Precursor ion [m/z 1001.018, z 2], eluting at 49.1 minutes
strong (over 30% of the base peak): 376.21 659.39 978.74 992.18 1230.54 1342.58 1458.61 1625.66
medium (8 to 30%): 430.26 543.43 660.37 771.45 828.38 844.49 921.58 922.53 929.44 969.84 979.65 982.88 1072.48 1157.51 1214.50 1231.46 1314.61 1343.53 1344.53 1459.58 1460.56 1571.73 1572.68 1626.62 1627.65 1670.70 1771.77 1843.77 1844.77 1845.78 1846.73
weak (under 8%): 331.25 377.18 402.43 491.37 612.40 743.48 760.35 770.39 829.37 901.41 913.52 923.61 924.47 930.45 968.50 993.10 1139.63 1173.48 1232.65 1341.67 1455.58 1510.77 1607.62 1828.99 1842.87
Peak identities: 376.21 is y1 +K[+229.1629]; 491.37 is y2 +D; 659.39 is y4 +PA; 844.49 is y6 +GQ; 1072.48 is y7 +C[+125.0477]; 1173.48 is y8 +T; 1230.54 is y9 +G; 1458.61 is y10 +C[+125.0477]; 1571.73 is y11 +L; 1670.70 is y12 +V; 331.25 is b1 +[+229.1629]-T; 430.26 is b2 +V; 543.43 is b3 +L; 771.45 is b4 +C[+125.0477]; 828.38 is b5 +G; 929.44 is b6 +T; 1157.51 is b7 +C[+125.0477]; 1214.50 is b8 +G; 1342.58 is b9 +Q; 1510.77 is b11 +PA; 1625.66 is b12 +D; 770.39 is y5-NH3; 1139.63 is b7-H2O; 1607.62 is b12-H2O; 402.43 is a2; 743.48 is a4; 901.41 is a6; 1314.61 is a9; 992.18 is parent-H2O 2+; 377.18 is y1 isotope; 660.37 is y4 isotope; 829.37 is b5 isotope; 930.45 is b6 isotope; 1231.46 is y9 isotope; 1343.53 is b9 isotope; 1459.58 is y10 isotope; 1572.68 is y11 isotope; 1626.62 is b12 isotope
Top hit: [+229.1629]-TVLC[+125.0477]GTC[+125.0477]GQPADK[+229.1629]
Match probability: 0.99
Other possibilities: nothing close
Mods: a TMT 6/10/11-plex tag on the N-terminus, N-ethylmaleimide on C4, N-ethylmaleimide on C7 and a TMT 6/10/11-plex tag on K13 | Monoisotopic mass: 2000.0113 Da | Intensity explained: 74% | Bonds covered: 11 of 12 | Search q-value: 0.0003 | Stretches of unproven order: P10-A11

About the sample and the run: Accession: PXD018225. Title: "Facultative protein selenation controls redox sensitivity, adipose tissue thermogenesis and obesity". Sample from Mus musculus. The peptides come from proteins digested with trypsin. The spectra come from LTQ Orbitrap Velos, and fragmentation was by CID. The fragment scans are low resolution (about ±0.5 m/z).